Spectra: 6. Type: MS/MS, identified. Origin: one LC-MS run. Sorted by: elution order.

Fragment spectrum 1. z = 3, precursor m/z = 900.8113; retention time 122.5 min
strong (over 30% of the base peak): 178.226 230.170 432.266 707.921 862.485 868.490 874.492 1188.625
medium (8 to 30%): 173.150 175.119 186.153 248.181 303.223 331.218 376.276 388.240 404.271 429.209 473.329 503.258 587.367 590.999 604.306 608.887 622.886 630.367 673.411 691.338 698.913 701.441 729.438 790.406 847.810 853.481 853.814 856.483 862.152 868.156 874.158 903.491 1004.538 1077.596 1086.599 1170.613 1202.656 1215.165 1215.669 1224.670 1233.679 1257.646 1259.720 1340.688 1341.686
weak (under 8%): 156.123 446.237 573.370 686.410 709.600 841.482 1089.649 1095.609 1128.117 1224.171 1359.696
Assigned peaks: 175.119 is y1; 230.170 is whole tag; 303.223 is a1; 331.218 is b1; 404.271 is a2; 429.209 is y4-NH3; 432.266 is b2; 446.237 is y4; 503.258 is y5; 587.367 is b7²⁺; 604.306 is y6; 622.886 is b8²⁺; 630.367 is b4; 673.411 is b9²⁺; 691.338 is y7; 701.441 is a5; 707.921 is b10-H3PO4²⁺; 729.438 is b5; 790.406 is y8; 868.156 is precursor-H3PO4³⁺; 868.490 is precursor-H3PO4³⁺ iso1; 903.491 is y9; 1004.538 is y10; 1170.613 is y12-H2O; 1188.625 is y12; 1257.646 is y13-H3PO4
Interpretation: [TMT6plex]-TTPTVSK[TMT6plex]ATS[Phospho]PSTLVSTGPSSR 0.98

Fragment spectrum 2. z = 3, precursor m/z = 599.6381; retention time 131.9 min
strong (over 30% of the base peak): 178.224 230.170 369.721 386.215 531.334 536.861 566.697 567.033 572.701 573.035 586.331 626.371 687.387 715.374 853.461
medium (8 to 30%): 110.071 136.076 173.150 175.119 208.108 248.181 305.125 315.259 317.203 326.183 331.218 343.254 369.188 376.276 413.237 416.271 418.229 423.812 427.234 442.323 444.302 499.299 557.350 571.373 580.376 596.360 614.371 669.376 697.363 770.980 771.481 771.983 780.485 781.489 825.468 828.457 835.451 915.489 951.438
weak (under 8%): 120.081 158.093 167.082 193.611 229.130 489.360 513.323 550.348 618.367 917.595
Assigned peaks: 158.093 is y1-NH3; 175.119 is y1; 193.611 is y4²⁺; 230.170 is whole tag; 331.218 is b1; 369.188 is y4-NH3; 386.215 is y4; 444.302 is b2; 499.299 is y5; 513.323 is b3-H2O; 531.334 is b3; 586.331 is y6; 618.367 is b4; 687.387 is b5-H3PO4; 697.363 is y7-H2O; 715.374 is y7; 828.457 is y8; 915.489 is y9; 951.438 is b7-H2O
Interpretation: [TMT6plex]-TISSS[Phospho]PSIESLPGGR 0.98

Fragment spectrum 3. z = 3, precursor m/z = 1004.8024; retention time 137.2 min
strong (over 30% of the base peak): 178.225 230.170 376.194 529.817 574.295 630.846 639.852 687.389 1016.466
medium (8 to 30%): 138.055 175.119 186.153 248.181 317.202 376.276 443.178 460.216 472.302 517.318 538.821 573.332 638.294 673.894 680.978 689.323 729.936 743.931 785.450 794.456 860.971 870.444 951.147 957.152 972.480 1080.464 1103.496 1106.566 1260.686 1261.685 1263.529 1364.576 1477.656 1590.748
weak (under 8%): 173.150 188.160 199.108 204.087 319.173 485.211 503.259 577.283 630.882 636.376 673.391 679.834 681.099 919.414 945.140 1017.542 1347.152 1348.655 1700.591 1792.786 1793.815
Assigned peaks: 175.119 is y1; 230.170 is whole tag; 317.202 is b1; 319.173 is y3; 443.178 is PTED internal; 472.302 is b5-H3PO4²⁺; 503.259 is y5-CH4SO; 517.318 is b3; 529.817 is b6-H3PO4²⁺; 573.332 is b7-H3PO4²⁺; 574.295 is y6-CH4SO; 630.846 is b8-H3PO4²⁺; 638.294 is y6; 679.834 is b8²⁺; 687.389 is b9-H3PO4²⁺; 689.323 is y7-CH4SO; 743.931 is b10-H3PO4²⁺; 794.456 is b11-H3PO4²⁺; 919.414 is y9-CH4SO; 1016.466 is y10-CH4SO; 1080.464 is y10; 1103.496 is y11-CH4SO; 1260.686 is b8-H3PO4; 1261.685 is b8-H3PO4 iso1; 1263.529 is y12-CH4SO; 1364.576 is y13-CH4SO; 1477.656 is y14-CH4SO; 1590.748 is y15-CH4SO
Interpretation: [TMT6plex]-SLSK[TMT6plex]S[Phospho]DSDLLTC[Carbamidomethyl]SPTEDATM[Oxidation]GSR 0.90

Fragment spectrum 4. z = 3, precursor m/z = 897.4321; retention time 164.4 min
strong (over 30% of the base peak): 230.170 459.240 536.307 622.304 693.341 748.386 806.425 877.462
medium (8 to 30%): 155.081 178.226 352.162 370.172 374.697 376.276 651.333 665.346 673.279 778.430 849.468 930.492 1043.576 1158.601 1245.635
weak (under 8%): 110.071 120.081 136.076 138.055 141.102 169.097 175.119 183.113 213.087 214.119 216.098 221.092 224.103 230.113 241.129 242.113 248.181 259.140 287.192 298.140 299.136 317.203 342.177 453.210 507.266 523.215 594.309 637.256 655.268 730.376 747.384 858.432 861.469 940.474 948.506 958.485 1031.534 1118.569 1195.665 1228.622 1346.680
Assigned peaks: 136.076 is imm Y; 141.102 is AP-CO internal; 155.081 is PG internal; 169.097 is AP internal; 213.087 is PD internal; 216.098 is SQ internal; 224.103 is PGS-H2O internal; 230.113 is QT internal; 230.170 is whole tag; 242.113 is PGS internal; 287.192 is b1; 370.172 is PGSQ internal; 374.697 is y4²⁺; 376.276 is y1; 459.240 is b3; 536.307 is y2; 594.309 is a4; 622.304 is b4; 651.333 is y3; 665.346 is a5; 693.341 is b5; 730.376 is y4-H2O; 748.386 is y4; 778.430 is a6; 806.425 is b6; 849.468 is a7; 858.432 is y14-H3PO4²⁺; 861.469 is y5; 877.462 is b7; 930.492 is y6-H3PO4; 1031.534 is b9; 1043.576 is y7-H3PO4; 1118.569 is b10; 1158.601 is y8-H3PO4; 1228.622 is b11-H2O; 1245.635 is y9-H3PO4; 1346.680 is y10-H3PO4
Interpretation: [TMT6plex]-GGDYALAPGSQTSDLS[Phospho]LPDC[Carbamidomethyl]K[TMT6plex] 0.98

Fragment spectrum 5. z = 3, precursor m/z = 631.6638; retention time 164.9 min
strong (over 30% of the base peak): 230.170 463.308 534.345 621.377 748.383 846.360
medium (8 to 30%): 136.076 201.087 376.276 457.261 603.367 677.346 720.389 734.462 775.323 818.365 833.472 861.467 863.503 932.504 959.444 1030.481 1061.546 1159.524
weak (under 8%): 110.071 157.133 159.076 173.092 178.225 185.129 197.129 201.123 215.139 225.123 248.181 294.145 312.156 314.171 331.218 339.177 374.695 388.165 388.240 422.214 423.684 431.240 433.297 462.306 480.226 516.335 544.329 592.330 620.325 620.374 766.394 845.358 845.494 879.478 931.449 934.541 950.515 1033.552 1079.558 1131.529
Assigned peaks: 136.076 is imm Y; 157.133 is AL-CO internal; 159.076 is SA internal; 173.092 is AE-CO internal; 185.129 is AL internal; 201.087 is AE internal; 201.123 is IS internal; 230.170 is whole tag; 314.171 is LAE internal; 331.218 is b1; 376.276 is y1; 388.240 is b2; 457.261 is b3-H3PO4; 463.308 is y2; 516.335 is y3-H2O; 534.345 is y3; 603.367 is y4-H2O; 620.325 is b4-H3PO4; 621.377 is y4; 677.346 is b5-H3PO4; 734.462 is y5; 748.383 is b6-H3PO4; 775.323 is b5; 818.365 is a6; 845.494 is y6-H2O; 846.360 is b6; 861.467 is b7-H3PO4; 863.503 is y6; 931.449 is a7; 932.504 is b8-H3PO4; 934.541 is y7; 959.444 is b7; 1030.481 is b8; 1061.546 is b9-H3PO4; 1131.529 is a9; 1159.524 is b9
Interpretation: [TMT6plex]-TGS[Phospho]YGALAEISASK[TMT6plex] 0.99

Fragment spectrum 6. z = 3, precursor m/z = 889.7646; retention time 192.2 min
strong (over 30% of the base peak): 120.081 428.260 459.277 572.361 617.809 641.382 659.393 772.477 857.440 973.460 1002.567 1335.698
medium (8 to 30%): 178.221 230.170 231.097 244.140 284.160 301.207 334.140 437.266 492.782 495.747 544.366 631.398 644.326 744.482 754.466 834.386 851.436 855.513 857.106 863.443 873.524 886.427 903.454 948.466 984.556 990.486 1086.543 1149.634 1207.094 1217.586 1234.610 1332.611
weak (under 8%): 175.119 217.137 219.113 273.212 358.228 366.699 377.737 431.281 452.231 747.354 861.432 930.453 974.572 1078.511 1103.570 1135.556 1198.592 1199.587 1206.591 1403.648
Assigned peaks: 120.081 is imm F; 175.119 is y1; 219.113 is FA internal; 230.170 is whole tag; 231.097 is TE internal; 244.140 is y2-H3PO4; 273.212 is a1; 301.207 is b1; 334.140 is FAD internal; 358.228 is b2; 366.699 is y7-H3PO4²⁺; 431.281 is a3; 452.231 is y9-H3PO4²⁺; 459.277 is b3; 495.747 is y10-H3PO4²⁺; 544.366 is a4; 572.361 is b4; 617.809 is y12-H3PO4²⁺; 631.398 is a5; 641.382 is b5-H2O; 659.393 is b5; 744.482 is a6; 754.466 is b6-H2O; 772.477 is b6; 855.513 is b7-H2O; 857.106 is precursor-H3PO4³⁺; 873.524 is b7; 903.454 is y9-H3PO4; 974.572 is a8; 984.556 is b8-H2O; 990.486 is y10-H3PO4; 1002.567 is b8; 1103.570 is y11-H3PO4; 1149.634 is b9; 1234.610 is y12-H3PO4; 1335.698 is b11
Interpretation: [TMT6plex]-AGTLSITEFADMLSGNAGGFRS[Phospho]R 0.99

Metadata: Sample: Mus musculus. Phosphoproteomic comparison of IRE1 knockout mouse embryonic fibroblasts with knockout cells re-expressing HA-tagged IRE1, grown in 25 mM glucose medium. Biological replicates of both genotypes were TMT-labelled, pooled and analysed in a single multiplexed run after phosphopeptide enrichment. Sample details: strain: mouse embryonic fibroblasts; material: cells; medium: 25 mM glucose medium; extract: Fe-NTA phosphopeptide enrichment; mixed genotypes: IRE1 knockout and IRE1 knockout with IRE1-HA re-expression. Proteins were digested with trypsin. Instrument used: Orbitrap Fusion Lumos. Fragmentation used: HCD.